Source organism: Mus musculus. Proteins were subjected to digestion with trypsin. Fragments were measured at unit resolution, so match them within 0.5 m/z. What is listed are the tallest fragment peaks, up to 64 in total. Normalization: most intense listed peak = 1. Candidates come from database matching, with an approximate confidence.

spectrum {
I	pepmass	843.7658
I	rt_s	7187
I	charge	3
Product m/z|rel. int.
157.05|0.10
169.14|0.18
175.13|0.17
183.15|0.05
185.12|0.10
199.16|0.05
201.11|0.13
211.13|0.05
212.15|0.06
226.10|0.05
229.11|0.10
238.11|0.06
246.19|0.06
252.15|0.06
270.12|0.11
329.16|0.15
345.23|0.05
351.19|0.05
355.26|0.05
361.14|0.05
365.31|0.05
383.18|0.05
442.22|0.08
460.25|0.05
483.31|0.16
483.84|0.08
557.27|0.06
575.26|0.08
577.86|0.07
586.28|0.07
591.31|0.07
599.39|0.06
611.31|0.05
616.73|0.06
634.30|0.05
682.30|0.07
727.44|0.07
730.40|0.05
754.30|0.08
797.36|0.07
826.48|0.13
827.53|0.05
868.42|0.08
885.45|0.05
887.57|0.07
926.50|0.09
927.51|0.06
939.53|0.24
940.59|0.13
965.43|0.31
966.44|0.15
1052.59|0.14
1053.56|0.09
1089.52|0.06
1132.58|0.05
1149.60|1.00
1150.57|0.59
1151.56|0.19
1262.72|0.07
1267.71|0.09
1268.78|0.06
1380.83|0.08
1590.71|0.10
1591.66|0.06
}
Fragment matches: 175.13 -> y1 | 361.14 -> y3 | 460.25 -> y4 | 591.31 -> y5 | 754.30 -> y6 | 868.42 -> y7 | 965.43 -> y8 | 483.31 -> y8++ | 1052.59 -> y9 | 1149.60 -> y10 | 575.26 -> y10++ | 1262.72 -> y11 | 1590.71 -> y14 | 169.14 -> b2 | 270.12 -> b3 | 383.18 -> b4 | 599.39 -> b6 | 727.44 -> b7 | 826.48 -> b8 | 939.53 -> b9 | 1267.71 -> b12 | 634.30 -> b12++ | 1380.83 -> b13 | 157.05 -> y1-H2O | 442.22 -> y4-H2O | 1132.58 -> y10-NH3 | 252.15 -> b3-H2O | 365.31 -> b4-H2O | 730.40 -> b14-H2O++ | 827.53 -> b8 isotope | 940.59 -> b9 isotope | 966.44 -> y8 isotope | 1053.56 -> y9 isotope | 1150.57 -> y10 isotope | 1268.78 -> b12 isotope | 1591.66 -> y14 isotope
Interpretation: PATITDKVIPAC(+57.02)LPSPNYMVADR
P(correct): 99%
Error: -0.5 ppm; Cleavages seen: 17 of 22